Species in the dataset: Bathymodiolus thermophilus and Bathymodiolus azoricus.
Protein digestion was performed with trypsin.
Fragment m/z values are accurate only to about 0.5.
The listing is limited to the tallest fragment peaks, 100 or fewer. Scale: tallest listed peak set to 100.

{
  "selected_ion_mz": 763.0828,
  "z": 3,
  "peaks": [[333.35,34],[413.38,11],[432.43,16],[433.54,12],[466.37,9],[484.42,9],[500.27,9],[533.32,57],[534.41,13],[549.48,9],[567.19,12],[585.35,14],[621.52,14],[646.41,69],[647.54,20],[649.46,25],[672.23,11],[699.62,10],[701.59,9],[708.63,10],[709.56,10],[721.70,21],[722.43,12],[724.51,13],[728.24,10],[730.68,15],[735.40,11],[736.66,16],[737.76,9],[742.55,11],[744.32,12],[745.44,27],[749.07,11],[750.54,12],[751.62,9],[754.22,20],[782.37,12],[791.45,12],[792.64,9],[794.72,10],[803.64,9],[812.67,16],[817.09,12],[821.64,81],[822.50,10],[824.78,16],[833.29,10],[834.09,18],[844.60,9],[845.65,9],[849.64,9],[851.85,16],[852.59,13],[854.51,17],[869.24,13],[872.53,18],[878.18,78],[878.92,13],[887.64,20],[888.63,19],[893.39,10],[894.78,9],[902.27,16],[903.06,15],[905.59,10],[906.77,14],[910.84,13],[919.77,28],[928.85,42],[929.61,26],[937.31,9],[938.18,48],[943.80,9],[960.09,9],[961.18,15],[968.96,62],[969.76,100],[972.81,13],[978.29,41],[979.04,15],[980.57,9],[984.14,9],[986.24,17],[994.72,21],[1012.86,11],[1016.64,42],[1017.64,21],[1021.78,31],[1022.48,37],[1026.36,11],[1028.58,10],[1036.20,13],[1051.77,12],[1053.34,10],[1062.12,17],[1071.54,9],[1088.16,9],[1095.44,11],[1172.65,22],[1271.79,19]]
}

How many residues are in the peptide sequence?
It contains 22 residues.

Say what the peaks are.
333.35	y3
432.43	y4
533.32	y5
646.41	y6
887.64	y8
1016.64	y9
708.63	y13++
794.72	y15++
938.18	y18++
994.72	y19++
413.38	b4
484.42	b5
585.35	b6
872.53	b9
1172.65	b12
1271.79	b13
821.64	b16++
878.18	b17++
928.85	b18++
978.29	b19++
1021.78	b20++
466.37	b5-H2O
854.51	b9-H2O
968.96	b19-H2O++
534.41	y5 iso1
647.54	y6 iso1
1017.64	y9 iso1

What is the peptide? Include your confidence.
VSIIATDTAGNEVEQLITVSVK
ID confidence: 0.99